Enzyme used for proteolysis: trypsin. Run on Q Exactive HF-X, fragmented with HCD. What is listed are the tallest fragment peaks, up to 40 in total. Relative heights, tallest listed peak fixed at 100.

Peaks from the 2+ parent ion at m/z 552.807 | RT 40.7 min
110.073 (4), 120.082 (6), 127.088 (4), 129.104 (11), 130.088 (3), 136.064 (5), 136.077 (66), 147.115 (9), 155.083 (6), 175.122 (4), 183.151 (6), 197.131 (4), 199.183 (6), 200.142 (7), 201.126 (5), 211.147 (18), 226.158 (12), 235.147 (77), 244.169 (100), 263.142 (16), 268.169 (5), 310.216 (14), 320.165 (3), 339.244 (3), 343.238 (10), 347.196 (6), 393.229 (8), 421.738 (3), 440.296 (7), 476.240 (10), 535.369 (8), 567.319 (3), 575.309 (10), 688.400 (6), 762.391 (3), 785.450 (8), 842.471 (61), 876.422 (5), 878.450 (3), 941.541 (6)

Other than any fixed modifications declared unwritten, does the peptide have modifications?
None to report.

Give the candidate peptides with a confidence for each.
YVGPLVEAEK
Certainty: very strong, 99%

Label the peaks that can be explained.
y1 +K (147.115); y3 +AE (347.196); y4 +E (476.240); y5 +V (575.309); y6 +L (688.400); y7 +P (785.450); y7++ (393.229); y8 +G (842.471); y8++ (421.738); y9 +V (941.541); b2 +YV (263.142); b3 +G (320.165); y1-H2O (129.104); y1-NH3 (130.088); a2 (235.147); GP-CO internal (127.088); GP internal (155.083); PL-CO internal (183.151); PL internal (211.147); GPL internal (268.169); PLV internal (310.216); immonium Y (136.077)

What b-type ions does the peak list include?
b2 and b3.

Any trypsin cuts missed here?
The peptide contains none.

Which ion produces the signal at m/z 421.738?
Ion: y8++. m/z: 421.738. Corresponds to the last 8 residues (GPLVEAEK), charge 2+.

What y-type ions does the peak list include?
y1, y3, y4, y5, y6, y7, y8 and y9.